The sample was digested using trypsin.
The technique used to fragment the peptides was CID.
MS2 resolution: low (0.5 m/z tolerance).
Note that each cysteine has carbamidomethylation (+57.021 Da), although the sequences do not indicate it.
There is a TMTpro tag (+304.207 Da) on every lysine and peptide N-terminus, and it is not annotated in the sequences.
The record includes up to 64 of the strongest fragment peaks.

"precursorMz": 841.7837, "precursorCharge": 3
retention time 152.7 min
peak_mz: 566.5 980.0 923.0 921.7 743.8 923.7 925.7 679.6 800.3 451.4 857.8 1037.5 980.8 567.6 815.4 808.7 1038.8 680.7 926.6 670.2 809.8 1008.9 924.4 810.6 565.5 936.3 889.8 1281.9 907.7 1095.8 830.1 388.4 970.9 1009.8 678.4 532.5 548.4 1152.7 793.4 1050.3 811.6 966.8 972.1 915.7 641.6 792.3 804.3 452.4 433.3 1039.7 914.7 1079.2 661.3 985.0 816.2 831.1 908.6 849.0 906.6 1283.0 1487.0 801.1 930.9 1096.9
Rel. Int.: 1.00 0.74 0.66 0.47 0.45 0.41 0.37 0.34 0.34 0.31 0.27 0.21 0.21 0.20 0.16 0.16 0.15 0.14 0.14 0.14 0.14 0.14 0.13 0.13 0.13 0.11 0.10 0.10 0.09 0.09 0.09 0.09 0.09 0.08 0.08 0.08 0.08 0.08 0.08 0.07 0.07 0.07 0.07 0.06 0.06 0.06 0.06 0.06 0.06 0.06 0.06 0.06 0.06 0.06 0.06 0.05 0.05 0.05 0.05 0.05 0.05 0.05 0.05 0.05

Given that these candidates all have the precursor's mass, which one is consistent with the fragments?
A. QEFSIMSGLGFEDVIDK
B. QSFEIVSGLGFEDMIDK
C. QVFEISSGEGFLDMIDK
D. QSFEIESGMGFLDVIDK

C.

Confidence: 99%
What each peak is: y2 (566.5), b15++ (980.0), y14++ or b14++ (923.0), b5 (921.7), b11++ (743.8), y5 (925.7), y3 or b3 (679.6), b12++ (800.3), y1 (451.4), b13++ (857.8), b16++ or y16-H2O++ (1037.5), y2 13C (567.6), b4 (808.7), y6 (1038.8), y5 13C (926.6), b10++ (670.2), b6 (1008.9), y4 (810.6), b9 (1281.9), y5-H2O (907.7), b7 (1095.8), b15-H2O++ (970.9), b6 13C (1009.8), b2 (532.5), b8 (1152.7), y4 13C (811.6), b9++ (641.6), y1 13C (452.4), y6 13C (1039.7), y5-H2O 13C (908.6), b9 13C (1283.0), b7 13C (1096.9)